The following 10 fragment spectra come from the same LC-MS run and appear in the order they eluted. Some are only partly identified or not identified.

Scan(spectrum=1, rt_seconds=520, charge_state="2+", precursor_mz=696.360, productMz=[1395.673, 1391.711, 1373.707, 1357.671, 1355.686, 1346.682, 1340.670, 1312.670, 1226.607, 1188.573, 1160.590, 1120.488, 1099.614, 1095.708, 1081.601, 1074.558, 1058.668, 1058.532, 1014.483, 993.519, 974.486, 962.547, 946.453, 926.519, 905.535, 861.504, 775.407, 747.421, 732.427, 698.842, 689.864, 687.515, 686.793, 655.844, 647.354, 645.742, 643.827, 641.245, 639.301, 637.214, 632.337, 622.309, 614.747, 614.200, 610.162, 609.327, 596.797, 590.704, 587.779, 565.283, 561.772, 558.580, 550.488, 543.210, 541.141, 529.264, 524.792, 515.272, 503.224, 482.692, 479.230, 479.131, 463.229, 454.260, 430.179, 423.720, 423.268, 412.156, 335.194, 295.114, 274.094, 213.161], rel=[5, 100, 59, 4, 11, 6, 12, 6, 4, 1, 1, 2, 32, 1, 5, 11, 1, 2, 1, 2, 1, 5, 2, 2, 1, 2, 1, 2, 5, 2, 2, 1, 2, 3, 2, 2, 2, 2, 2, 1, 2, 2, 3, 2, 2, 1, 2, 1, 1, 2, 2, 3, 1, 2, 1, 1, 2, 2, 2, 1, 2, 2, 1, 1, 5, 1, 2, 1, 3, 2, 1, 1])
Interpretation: unassigned

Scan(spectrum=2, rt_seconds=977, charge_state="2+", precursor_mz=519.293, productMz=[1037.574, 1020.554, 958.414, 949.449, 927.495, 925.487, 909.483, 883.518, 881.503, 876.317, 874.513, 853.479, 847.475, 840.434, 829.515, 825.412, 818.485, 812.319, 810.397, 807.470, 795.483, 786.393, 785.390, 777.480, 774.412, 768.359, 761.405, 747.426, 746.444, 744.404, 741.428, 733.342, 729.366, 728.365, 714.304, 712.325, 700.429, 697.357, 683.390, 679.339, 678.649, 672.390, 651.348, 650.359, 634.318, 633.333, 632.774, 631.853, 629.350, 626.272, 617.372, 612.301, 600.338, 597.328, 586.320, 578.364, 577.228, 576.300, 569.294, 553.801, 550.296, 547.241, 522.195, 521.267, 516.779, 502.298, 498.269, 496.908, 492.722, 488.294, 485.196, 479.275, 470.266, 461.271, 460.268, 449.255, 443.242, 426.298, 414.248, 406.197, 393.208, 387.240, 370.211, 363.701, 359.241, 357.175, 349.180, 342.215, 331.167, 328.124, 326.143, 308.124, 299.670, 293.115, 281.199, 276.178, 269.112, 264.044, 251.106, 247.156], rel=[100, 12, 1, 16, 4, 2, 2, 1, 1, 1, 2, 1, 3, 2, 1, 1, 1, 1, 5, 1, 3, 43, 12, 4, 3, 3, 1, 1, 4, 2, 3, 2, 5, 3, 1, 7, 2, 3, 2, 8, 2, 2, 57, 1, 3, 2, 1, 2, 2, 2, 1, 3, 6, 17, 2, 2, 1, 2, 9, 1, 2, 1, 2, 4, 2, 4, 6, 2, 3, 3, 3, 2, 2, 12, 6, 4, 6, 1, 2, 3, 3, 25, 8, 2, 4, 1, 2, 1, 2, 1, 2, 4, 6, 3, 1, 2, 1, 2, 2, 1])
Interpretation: no confident match

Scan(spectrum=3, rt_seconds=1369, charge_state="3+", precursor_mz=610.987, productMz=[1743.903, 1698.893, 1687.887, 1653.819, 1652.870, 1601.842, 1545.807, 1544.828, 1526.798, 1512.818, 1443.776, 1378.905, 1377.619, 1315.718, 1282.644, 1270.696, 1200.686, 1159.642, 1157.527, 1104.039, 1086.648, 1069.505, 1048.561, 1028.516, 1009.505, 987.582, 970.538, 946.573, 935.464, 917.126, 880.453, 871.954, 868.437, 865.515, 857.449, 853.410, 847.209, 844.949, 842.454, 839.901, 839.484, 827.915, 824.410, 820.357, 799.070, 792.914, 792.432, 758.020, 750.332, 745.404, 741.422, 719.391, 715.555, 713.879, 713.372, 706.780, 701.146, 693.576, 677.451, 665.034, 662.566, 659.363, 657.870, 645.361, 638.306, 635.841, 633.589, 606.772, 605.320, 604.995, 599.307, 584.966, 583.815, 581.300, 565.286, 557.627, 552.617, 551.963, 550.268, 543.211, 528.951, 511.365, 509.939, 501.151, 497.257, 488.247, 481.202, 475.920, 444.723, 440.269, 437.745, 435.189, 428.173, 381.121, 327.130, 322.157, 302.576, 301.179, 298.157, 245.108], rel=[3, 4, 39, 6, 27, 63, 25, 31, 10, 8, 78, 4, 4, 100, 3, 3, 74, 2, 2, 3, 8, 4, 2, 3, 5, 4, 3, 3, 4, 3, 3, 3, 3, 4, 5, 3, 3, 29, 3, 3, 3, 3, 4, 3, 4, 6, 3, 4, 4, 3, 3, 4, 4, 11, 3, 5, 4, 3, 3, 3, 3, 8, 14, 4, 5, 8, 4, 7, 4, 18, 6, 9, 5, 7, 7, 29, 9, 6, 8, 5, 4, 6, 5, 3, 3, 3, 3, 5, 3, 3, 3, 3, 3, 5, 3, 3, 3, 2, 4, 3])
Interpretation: AASGTQN[Deamidated]NVLRGEPFIR (45%); alternatively AASGTQ[Deamidated]NNVLRGEPFIR (45%); alternatively AASGTQNN[Deamidated]VLRGEPFIR (5%)
Ions assigned for the leading candidate: 1315.718 (y11); 1443.776 (y12); 1200.686 (y10); 1601.842 (y14); 1544.828 (y13); 844.949 (y15(2+)); 604.995 (parent-H2O(3+)); 713.879 (y12-NH3(2+)); 1526.798 (y13-H2O); 1086.648 (y9); 792.914 (y14-NH3(2+)); 605.320 (parent-NH3(3+)); 987.582 (y8); 871.954 (y16-NH3(2+)); 437.745 (y7(2+)); 970.538 (y8-NH3); 792.432 (y14-H2O(2+)); 880.453 (y16(2+))

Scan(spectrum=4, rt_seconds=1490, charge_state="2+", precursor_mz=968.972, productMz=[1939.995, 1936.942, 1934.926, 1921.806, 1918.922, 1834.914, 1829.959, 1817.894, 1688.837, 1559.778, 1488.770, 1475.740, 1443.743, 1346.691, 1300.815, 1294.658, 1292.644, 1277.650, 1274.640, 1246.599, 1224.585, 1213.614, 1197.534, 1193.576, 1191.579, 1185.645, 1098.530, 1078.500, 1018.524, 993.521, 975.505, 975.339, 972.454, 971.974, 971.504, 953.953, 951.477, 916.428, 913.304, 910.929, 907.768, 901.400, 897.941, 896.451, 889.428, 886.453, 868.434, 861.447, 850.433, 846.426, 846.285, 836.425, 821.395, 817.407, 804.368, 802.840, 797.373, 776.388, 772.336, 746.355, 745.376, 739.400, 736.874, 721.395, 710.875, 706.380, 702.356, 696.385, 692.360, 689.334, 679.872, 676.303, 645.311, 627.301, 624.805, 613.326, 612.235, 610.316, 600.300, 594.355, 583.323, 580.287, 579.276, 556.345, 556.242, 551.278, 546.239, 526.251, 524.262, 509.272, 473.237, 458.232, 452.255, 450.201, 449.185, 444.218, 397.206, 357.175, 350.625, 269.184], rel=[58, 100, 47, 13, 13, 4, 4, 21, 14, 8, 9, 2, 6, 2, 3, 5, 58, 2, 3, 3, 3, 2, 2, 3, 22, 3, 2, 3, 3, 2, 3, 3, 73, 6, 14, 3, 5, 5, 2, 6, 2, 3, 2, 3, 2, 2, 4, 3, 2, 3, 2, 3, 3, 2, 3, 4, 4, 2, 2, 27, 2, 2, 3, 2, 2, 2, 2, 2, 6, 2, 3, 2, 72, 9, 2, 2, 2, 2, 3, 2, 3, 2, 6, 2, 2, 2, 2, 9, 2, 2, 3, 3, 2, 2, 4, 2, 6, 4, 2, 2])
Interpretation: AYKSELEEQLTPVAEET (99%)
Ions assigned: 1936.942 (parent); 645.311 (y6); 1292.644 (b11); 746.355 (y7); 1191.579 (b10); 1817.894 (b16); 1688.837 (b15); 1488.770 (b13); 526.251 (internal PVAEE); 627.301 (y6-H2O); 1559.778 (b14); 397.206 (internal PVAE); 692.360 (b6); 579.276 (b5); 449.185 (y4); 836.425 (b15-NH3(2+)); 821.395 (b7); 804.368 (b7-NH3); 1274.640 (b11-H2O); 1078.500 (b9); 551.278 (a5); 1098.530 (y10-H2O)

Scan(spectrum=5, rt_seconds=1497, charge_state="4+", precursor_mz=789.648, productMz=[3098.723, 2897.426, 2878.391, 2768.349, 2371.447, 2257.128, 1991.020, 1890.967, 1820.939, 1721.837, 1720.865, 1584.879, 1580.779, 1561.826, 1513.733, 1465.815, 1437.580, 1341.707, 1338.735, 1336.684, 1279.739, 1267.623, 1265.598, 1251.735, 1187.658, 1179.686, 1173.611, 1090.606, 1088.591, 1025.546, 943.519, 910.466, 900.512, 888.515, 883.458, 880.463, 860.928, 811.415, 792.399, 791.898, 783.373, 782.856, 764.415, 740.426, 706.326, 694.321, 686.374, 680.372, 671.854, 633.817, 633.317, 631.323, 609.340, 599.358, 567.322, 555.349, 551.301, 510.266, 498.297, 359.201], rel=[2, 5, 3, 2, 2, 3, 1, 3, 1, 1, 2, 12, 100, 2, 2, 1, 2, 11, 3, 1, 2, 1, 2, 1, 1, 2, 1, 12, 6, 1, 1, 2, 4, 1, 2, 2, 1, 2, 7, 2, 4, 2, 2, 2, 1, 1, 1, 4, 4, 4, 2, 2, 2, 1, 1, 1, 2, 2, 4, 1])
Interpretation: FLQEQ[Deamidated]GHRAEATTLHVAPQGTAMAVSTFR (40%); alternatively FLQ[Deamidated]EQGHRAEATTLHVAPQGTAMAVSTFR (25%); alternatively other (35%)
Ions assigned for the leading candidate: 792.399 (b14(2+)); 680.372 (y6); 1890.967 (b17); 2257.128 (b21-NH3); 2878.391 (y27-NH3); 609.340 (y5); 1720.865 (b15); 510.266 (y4); 811.415 (y7); 1265.598 (b24-NH3(2+)); 910.466 (b16(2+)); 633.317 (y12(2+)); 1336.684 (y13); 860.928 (b15(2+))

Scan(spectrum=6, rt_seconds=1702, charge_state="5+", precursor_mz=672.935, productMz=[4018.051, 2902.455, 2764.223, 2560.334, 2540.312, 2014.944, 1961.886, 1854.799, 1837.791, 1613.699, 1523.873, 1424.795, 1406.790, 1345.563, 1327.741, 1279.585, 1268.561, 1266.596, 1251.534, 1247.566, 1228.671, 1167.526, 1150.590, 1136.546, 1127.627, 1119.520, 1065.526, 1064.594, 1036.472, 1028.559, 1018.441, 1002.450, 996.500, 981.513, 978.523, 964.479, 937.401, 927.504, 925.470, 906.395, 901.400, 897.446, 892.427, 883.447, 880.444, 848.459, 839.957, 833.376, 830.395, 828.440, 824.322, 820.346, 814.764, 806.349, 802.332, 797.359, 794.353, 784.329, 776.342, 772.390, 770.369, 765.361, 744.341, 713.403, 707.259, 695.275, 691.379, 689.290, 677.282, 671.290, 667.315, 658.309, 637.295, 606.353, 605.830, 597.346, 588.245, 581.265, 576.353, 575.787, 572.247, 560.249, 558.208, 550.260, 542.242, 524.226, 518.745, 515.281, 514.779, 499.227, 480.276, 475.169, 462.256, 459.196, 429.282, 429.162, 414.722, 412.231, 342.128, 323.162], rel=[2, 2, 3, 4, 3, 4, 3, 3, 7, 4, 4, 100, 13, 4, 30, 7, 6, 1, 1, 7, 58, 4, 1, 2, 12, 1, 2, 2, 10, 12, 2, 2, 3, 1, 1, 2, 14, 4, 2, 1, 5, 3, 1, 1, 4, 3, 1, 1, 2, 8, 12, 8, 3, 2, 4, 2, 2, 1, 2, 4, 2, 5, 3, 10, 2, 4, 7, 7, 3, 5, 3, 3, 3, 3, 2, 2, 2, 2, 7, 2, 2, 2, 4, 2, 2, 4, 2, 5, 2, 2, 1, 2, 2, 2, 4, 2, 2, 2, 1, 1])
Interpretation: LESEETMVLEAHD[Dehydrated]AQGDVPVTVTVHDFPGKK (65%); alternatively LESEETMVLE[Dehydrated]AHDAQGDVPVTVTVHDFPGKK (10%); alternatively LESEET[Dehydrated]MVLEAHDAQGDVPVTVTVHDFPGKK (5%); alternatively other (20%)
Ions assigned for the leading candidate: 1424.795 (y13); 1228.671 (y11); 1327.741 (y12); 1406.790 (y13-H2O); 1028.559 (y9); 1127.627 (y10); 820.346 (b7); 828.440 (y7); 689.290 (b6); 691.379 (y6); 576.353 (y5); 1837.791 (b17); 671.290 (b6-H2O); 901.400 (b8-H2O); 927.504 (y8); 429.282 (y4); 802.332 (b7-H2O); 1523.873 (y14); 996.500 (y19(2+)); 814.764 (y23(3+)); 848.459 (y16(2+)); 588.245 (b5); 514.779 (y9(2+)); 414.722 (y7(2+)); 605.830 (y11-H2O(2+)); 2902.455 (y27); 475.169 (internal ESEE); 839.957 (y16-NH3(2+)); 833.376 (b15(2+))

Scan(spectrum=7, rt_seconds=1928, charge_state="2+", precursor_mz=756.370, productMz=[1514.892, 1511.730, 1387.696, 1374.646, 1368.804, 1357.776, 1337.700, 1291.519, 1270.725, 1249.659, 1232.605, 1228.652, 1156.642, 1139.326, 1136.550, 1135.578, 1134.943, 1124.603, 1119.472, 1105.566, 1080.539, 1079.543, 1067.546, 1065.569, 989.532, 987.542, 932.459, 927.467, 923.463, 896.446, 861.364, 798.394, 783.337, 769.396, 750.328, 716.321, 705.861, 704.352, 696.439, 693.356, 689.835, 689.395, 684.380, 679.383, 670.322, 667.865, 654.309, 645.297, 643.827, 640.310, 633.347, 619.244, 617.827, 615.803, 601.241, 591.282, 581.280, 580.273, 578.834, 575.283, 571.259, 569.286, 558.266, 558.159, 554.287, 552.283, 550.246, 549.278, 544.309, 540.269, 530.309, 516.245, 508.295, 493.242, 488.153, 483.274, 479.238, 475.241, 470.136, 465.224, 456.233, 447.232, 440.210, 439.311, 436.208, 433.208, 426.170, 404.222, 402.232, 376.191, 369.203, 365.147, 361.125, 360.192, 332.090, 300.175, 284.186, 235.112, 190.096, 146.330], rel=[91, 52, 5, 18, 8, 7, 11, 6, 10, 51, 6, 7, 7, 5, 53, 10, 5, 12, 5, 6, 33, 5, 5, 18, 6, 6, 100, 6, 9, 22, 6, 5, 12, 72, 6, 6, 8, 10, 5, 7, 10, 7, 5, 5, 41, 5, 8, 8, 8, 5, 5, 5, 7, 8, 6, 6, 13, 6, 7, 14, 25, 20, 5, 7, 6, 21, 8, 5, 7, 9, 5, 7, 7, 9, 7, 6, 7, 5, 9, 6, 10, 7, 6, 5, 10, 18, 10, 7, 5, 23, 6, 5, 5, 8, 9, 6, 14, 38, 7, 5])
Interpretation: DFLGFYVVDSH[Carbamidomethyl]R (75%); alternatively other (25%)
Ions assigned: 932.459 (y7); 769.396 (y6); 1136.550 (y9); 1511.730 (parent); 670.322 (y5); 235.112 (a2); 571.259 (y4); 376.191 (b3); 552.283 (a5); 433.208 (b4); 456.233 (y3); 540.269 (y8(2+)); 923.463 (b8-H2O); 369.203 (y2); 580.273 (b5); 1232.605 (y10-NH3); 1079.543 (y8)

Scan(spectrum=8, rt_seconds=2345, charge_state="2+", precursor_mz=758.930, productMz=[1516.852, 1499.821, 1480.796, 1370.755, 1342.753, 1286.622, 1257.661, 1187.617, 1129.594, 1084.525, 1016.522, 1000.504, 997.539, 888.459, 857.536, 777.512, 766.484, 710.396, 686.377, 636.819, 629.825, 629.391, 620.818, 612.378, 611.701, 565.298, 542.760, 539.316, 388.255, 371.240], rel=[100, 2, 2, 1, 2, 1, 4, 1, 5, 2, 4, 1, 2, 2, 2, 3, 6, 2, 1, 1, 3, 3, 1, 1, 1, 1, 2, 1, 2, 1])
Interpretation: PYSVVRGEQIQLK (99%)
Ions assigned: 1516.852 (parent); 1129.594 (b10); 1016.522 (b9); 1257.661 (b11); 629.391 (y5); 888.459 (b8); 388.255 (y3); 1342.753 (a12); 710.396 (y12(2+)); 1370.755 (b12); 620.818 (b11-NH3(2+)); 565.298 (b10(2+)); 612.378 (y5-NH3)

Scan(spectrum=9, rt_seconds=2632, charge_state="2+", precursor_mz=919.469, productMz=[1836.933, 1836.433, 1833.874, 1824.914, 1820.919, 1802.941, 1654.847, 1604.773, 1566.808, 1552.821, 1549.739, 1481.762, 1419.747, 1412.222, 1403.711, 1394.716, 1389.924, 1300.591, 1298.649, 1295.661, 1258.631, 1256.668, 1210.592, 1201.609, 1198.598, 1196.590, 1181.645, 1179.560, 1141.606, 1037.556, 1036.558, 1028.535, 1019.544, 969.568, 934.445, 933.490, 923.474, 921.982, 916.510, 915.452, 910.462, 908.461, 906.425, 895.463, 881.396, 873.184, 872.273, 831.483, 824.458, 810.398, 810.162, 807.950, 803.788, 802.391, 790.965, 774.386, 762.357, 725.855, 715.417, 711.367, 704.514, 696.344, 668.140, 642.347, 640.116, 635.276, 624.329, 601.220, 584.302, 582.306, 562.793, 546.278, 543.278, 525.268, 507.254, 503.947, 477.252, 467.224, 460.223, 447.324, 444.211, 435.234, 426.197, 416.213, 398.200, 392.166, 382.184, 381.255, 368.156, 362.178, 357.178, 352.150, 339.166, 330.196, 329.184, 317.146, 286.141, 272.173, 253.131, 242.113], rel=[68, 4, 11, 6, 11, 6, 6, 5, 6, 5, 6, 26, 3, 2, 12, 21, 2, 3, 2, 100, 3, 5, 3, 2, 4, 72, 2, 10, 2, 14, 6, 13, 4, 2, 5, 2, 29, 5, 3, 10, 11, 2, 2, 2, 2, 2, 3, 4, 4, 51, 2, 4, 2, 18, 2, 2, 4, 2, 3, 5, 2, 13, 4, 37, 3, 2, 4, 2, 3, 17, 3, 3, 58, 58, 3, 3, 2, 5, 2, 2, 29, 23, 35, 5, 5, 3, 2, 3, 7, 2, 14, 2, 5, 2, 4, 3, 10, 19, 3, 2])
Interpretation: unassigned

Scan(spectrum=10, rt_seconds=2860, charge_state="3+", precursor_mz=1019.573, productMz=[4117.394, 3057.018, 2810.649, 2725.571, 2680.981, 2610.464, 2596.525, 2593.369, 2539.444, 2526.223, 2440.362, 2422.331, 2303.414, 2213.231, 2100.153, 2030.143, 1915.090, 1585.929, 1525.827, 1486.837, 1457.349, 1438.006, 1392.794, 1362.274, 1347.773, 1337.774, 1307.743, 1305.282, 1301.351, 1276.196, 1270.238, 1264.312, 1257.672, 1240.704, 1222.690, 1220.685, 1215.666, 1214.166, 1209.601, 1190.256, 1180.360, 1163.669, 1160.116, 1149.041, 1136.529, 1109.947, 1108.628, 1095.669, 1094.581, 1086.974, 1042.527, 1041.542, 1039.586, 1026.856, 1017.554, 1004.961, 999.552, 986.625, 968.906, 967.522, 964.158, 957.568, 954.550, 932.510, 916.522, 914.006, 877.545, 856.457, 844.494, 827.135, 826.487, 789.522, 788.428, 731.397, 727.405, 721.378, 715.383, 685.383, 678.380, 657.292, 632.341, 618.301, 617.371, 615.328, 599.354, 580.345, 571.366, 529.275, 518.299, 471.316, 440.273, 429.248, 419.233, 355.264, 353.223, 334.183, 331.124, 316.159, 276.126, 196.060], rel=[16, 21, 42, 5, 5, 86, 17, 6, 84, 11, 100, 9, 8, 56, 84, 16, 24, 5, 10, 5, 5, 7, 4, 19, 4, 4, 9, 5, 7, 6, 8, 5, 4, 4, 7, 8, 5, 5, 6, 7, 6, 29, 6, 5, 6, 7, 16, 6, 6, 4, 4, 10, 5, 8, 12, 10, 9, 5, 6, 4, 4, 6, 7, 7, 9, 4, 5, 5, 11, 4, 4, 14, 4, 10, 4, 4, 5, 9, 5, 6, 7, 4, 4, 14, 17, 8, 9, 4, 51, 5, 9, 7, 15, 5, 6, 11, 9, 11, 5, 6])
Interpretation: VFSLAVNLIAIDSQVLC[Carbamidomethyl]GAVK[Carbamidomethyl]WLILEK (25%); alternatively VFSLAVNLIAIDSQVLC[Carbamidomethyl]GAVKWLILE[Carbamidomethyl]K (5%); alternatively other (70%)
Ions assigned for the leading candidate: 2440.362 (y21); 2610.464 (y23); 2539.444 (y22); 2100.153 (y18); 2213.231 (y19); 518.299 (b5); 1163.669 (y20(2+)); 1362.274 (y24(2+)); 599.354 (b6-H2O); 844.494 (b8); 731.397 (b7); 2422.331 (y21-H2O); 331.124 (internal DSQ); 1220.685 (y21(2+)); 1270.238 (y22(2+)); 429.248 (b4-H2O); 957.568 (b9); 1486.837 (y12); 1585.929 (y13); 678.380 (y11-H2O(2+)); 826.487 (b8-H2O); 617.371 (b6)

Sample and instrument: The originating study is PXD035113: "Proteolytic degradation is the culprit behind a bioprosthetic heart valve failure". Species: Homo sapiens. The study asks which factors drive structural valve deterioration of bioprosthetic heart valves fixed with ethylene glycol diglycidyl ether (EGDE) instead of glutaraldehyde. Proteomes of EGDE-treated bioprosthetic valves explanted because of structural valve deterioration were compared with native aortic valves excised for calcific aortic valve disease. Digestion protease: trypsin. Recorded on maXis.